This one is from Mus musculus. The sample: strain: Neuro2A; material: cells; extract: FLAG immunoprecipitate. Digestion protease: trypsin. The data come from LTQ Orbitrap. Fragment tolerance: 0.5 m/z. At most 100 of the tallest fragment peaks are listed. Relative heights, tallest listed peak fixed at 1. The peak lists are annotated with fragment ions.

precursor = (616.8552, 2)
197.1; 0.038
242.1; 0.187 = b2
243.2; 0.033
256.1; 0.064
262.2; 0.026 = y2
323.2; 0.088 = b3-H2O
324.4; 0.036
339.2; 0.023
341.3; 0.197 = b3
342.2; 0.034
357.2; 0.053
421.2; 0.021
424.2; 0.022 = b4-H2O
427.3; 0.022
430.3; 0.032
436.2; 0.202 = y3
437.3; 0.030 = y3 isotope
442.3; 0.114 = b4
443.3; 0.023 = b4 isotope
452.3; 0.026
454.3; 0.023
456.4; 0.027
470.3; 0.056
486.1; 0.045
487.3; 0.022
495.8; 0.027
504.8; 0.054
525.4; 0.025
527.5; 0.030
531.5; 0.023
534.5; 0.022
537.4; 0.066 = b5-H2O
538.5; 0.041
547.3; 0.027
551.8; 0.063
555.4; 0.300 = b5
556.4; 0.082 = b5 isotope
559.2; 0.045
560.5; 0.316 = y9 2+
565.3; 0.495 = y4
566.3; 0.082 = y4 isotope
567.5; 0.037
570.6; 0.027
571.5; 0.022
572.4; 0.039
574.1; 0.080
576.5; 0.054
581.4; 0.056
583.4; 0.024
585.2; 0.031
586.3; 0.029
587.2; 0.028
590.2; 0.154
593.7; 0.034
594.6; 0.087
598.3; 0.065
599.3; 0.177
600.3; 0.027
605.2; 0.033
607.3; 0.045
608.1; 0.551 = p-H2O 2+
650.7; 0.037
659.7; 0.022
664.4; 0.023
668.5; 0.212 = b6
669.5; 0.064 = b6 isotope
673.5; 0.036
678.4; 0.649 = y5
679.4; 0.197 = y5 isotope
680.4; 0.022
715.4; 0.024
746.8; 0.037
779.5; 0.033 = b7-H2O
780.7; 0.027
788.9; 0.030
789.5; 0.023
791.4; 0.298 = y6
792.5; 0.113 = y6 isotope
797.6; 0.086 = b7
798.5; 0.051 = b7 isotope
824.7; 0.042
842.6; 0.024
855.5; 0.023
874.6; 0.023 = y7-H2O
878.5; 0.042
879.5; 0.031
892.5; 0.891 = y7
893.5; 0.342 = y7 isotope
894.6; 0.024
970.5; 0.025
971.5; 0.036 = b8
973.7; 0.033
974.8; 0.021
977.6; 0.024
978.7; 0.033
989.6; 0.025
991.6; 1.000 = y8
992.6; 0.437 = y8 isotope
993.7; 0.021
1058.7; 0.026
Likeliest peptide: LKVTLLEC[+71.0371]SR, probable
Elemental formula: C53H97N15O16S | Calculated mass: 1231.6958 Da | Mass error: +0.0 ppm | Explained intensity: 73% | Bonds covered: 8 of 9 | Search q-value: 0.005 | From protein: PDZ domain-containing protein 8 (Pdzd8, B9EJ80) | Protein's organism: Mus musculus | Measured neutral mass: 1231.696 Da